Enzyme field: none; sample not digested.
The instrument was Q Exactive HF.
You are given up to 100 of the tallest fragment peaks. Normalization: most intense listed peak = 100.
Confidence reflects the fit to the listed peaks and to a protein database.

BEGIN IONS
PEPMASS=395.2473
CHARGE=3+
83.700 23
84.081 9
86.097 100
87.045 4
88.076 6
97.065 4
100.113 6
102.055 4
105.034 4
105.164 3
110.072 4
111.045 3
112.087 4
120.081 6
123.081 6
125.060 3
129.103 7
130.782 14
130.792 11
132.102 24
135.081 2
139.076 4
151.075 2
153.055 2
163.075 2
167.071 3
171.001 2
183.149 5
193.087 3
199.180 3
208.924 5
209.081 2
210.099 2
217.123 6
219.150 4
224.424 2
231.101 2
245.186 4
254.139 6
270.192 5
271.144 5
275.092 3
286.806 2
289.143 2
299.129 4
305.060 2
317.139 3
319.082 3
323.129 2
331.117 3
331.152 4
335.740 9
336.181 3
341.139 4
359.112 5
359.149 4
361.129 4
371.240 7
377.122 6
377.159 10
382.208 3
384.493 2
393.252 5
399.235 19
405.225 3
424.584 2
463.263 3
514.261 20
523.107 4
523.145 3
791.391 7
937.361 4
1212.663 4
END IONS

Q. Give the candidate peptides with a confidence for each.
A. RIEDRRILI
Reliability: 99%

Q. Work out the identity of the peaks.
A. L/I immonium (86.097), E immonium (102.055), R-NH3 immonium (112.087), y1 (132.102), y2 (245.186), b2 (270.192), y5++ (335.740), a3 (371.240), b3-NH3 (382.208), y6++ (393.252), b3 (399.235), b6-NH3++ (405.225), b4 (514.261)

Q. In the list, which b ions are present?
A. b2, b3 and b4.

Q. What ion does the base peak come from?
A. m/z 86.097: L/I immonium, the immonium ion of leucine or isoleucine.

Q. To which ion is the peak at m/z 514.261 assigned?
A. m/z 514.261 is b4: the first 4 residues (RIED), charge 1+.

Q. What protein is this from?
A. Nck-associated protein 1-like (NCKAP1L, P55160), residues 147 to 155.